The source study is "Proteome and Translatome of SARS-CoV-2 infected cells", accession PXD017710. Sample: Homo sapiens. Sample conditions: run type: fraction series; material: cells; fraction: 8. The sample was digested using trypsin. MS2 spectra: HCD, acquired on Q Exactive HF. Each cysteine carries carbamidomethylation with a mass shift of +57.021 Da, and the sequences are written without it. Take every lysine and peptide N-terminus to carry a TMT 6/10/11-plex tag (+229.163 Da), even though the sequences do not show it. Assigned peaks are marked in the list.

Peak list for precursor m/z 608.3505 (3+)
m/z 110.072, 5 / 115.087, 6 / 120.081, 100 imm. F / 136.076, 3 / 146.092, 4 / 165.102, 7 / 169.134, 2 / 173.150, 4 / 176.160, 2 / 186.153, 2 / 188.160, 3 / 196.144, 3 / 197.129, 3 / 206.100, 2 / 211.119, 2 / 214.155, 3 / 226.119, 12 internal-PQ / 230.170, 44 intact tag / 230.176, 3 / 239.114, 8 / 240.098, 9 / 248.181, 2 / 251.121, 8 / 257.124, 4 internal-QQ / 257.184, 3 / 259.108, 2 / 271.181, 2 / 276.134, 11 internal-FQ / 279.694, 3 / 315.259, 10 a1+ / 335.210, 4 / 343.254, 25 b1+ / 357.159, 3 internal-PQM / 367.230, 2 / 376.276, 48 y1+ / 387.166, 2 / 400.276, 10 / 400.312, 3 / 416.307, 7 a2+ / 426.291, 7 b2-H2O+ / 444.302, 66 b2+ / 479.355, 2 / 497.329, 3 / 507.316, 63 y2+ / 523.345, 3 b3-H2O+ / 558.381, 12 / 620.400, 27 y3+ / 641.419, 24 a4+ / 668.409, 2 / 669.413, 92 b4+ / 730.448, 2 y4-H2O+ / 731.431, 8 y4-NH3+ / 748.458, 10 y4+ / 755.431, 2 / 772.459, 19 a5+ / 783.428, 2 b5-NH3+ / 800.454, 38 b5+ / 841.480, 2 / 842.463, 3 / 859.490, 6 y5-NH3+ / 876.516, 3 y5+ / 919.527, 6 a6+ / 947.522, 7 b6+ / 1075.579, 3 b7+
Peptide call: LTPQMFQQLMK
Reliability: very high
Calculated monoisotopic mass: 1822.0251 Da
Error: +2.5 ppm
Bonds covered: 9 of 10
From protein: Eukaryotic translation initiation factor 4 gamma 1 (EIF4G1, Q04637)
Residues: 771-781
Neutral mass: 1822.030 Da
Order not fixed by the main ion series: P3-Q4